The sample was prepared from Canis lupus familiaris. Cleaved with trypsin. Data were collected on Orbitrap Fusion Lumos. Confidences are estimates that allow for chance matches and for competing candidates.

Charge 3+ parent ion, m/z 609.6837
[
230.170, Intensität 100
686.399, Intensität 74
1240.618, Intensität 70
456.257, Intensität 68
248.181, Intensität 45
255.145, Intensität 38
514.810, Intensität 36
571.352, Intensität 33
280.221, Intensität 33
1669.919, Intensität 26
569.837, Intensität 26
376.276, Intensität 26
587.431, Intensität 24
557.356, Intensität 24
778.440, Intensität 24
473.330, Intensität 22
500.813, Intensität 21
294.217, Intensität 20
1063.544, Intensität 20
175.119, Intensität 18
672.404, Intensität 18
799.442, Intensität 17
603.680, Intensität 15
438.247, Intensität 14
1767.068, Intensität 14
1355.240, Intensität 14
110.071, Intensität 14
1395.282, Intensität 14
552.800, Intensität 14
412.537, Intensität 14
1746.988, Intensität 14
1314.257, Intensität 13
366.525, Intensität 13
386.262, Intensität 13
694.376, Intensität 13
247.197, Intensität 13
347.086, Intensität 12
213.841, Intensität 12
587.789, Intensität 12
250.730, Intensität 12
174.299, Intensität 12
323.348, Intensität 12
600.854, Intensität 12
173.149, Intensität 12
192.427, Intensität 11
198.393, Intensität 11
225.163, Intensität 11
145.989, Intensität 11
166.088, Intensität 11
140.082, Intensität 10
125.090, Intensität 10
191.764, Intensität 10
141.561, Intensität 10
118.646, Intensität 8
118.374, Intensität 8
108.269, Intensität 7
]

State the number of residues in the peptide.
It has 12 residues.

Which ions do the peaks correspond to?
y1+ 175.12, y4+ 456.26, y11+ 1240.62, b1+ 587.43, b1++ 294.22, b3++ 386.26, b5++ 514.81, b6++ 571.35, b8++ 686.40, b10++ 778.44, y2-NH3+ 255.15, y4-H2O+ 438.25, parent-H2O+++ 603.68, cleaved tag 230.17

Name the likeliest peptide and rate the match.
  [TMT6plex]-K[TMT6plex]PSQELTEPSPR, 0.99

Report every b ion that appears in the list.
b1, b3, b5, b6, b8 and b10.

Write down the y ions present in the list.
y1, y4 and y11.

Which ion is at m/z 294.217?
The signal at m/z 294.217 is annotated b1++: the first residue (K), charge 2+.

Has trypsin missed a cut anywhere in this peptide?
None present.